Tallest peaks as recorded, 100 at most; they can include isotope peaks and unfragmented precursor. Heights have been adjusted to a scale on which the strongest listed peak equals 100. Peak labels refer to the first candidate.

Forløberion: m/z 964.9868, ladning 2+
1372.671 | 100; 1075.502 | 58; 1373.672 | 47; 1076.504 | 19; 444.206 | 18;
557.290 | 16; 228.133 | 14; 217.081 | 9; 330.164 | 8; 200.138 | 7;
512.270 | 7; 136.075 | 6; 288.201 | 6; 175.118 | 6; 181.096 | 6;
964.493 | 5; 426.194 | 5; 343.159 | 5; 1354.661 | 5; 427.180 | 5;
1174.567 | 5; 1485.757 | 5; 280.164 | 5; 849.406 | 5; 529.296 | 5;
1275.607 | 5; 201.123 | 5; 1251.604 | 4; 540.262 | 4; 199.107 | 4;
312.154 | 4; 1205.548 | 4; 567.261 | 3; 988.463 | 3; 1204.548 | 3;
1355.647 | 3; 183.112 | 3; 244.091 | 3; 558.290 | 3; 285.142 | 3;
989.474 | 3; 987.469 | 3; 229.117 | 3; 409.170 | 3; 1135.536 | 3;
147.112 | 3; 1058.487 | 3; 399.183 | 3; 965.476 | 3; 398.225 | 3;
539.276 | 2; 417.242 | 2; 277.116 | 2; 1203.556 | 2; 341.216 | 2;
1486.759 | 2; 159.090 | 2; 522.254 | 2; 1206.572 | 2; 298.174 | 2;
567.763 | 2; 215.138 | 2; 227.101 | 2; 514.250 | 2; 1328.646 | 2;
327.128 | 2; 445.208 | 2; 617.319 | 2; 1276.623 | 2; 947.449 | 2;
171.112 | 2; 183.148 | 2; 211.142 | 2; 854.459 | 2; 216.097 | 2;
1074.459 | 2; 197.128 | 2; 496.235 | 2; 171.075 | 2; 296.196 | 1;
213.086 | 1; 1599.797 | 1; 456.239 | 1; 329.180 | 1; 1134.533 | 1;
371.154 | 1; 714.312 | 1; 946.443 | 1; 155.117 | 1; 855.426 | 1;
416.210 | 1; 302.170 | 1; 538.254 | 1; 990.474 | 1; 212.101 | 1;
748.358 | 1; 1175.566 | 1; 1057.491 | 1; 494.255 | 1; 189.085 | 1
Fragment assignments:
1372.671 → y12
1075.502 → y9
1373.672 → y12 13C
1076.504 → y9 13C
444.206 → b4
557.290 → b5
228.133 → int(LN)
217.081 → b2
330.164 → b3
200.138 → int(LN-CO)
288.201 → y2
175.118 → y1
181.096 → int(PT-H2O)
426.194 → b4-H2O
343.159 → int(DLN)
1354.661 → y12-H2O
427.180 → b4-NH3
1174.567 → y10
1485.757 → y13
280.164 → int(PTV-H2O)
849.406 → y7
529.296 → a5
1275.607 → y11
201.123 → int(TV)
540.262 → b5-NH3
199.107 → int(PT)
312.154 → b3-H2O
1355.647 → y12-NH3
183.112 → int(TV-H2O)
558.290 → b5 13C
229.117 → int(DL)
1058.487 → y9-NH3
539.276 → b5-H2O
417.242 → y3
341.216 → int(LNL)
1486.759 → y13 13C
298.174 → int(PTV)
227.101 → int(PE)
445.208 → b4 13C
617.319 → y5
171.112 → int(PT-CO)
183.148 → int(LP-CO)
211.142 → int(LP)
854.459 → b8
197.128 → int(VP)
1599.797 → y14
416.210 → a4
302.170 → a3
538.254 → y9++
748.358 → y6
1175.566 → y10 13C
1057.491 → y9-H2O
189.085 → a2
Interpretation: TDLNLPTVPETMAEEIR
Match probability: 99%
Bonds covered: 13 of 16; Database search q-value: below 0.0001; Source protein: Eukaryotic translation initiation factor 5A (PHATRDRAFT_17954, B7FR46); Taxon: Phaeodactylum tricornutum; Measured neutral mass: 1927.959 Da; Order not shown by the fragments: T1-D2, P9-E10, A13-E14

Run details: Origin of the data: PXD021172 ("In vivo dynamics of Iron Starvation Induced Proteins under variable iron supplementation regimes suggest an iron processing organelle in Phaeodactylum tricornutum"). The sample originates from Phaeodactylum tricornutum. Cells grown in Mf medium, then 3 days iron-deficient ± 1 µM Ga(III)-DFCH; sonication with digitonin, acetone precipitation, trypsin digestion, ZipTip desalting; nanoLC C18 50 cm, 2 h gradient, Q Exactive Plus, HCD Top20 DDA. Experimental condition: material: cells. Protease for the digest: trypsin. Spectra were acquired on Q Exactive Plus.